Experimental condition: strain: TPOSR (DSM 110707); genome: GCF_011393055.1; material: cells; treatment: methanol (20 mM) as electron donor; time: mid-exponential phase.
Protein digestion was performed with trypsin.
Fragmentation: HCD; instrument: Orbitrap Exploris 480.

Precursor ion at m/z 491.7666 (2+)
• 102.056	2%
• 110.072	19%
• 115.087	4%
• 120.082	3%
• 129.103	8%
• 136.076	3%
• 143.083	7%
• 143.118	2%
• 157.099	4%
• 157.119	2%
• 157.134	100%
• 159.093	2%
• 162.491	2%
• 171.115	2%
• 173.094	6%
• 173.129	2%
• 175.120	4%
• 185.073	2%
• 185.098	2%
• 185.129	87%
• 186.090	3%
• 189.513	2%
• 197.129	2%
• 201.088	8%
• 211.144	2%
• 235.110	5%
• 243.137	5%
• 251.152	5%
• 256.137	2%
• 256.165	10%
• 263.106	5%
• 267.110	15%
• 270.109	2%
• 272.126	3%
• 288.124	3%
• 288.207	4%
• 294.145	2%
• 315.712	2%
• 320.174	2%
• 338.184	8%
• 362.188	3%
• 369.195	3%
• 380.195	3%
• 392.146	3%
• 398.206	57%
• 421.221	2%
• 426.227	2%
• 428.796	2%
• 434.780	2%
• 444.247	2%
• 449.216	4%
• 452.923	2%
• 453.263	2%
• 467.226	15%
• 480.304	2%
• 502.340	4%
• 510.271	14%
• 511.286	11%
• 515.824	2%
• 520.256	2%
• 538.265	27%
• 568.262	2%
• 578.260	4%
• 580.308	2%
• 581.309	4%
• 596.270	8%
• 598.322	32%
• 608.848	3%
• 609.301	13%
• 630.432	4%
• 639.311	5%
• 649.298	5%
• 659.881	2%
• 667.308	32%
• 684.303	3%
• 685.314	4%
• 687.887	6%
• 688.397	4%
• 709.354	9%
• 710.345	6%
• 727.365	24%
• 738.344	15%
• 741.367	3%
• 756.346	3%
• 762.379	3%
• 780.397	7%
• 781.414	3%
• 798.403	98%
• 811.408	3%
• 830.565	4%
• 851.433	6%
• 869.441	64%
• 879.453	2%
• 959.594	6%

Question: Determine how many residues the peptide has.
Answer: The peptide is 9 residues long.

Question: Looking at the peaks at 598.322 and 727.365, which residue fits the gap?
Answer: The gap comes to 129.043. The residue that fits is glutamate (E), residue mass 129.043.

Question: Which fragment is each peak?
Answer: a2 157.134; y7 798.403; b2 185.129; y8 869.441; y3 398.206; y5 598.322; y6 727.365; H immonium 110.072; internal ESLH 467.226; internal HE 267.110; y4 511.286; b3 256.165; y6-18 709.354; internal AE 201.088; internal SLH 338.184; internal AA 143.083; y7-18 780.397; b8 851.433; internal AE-28 173.094; internal LH 251.152; y2-18 243.137; internal AA-28 115.087; internal AAE 272.126; y3-18 380.195; y5-18 580.308; E immonium 102.056; internal SLH-18 320.174

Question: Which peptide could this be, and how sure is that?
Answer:
#1 LAAESLHEL [99%]

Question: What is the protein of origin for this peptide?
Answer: Adenylylsulfate reductase subunit A (SAMN02745219_03058, A0A1M6L506, Desulfofundulus thermosubterraneus), residues 547 to 555.

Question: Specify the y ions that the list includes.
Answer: y3, y4, y5, y6, y7 and y8.

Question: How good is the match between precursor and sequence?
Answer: Error in ppm: +5.6 (calculated m/z 491.7638).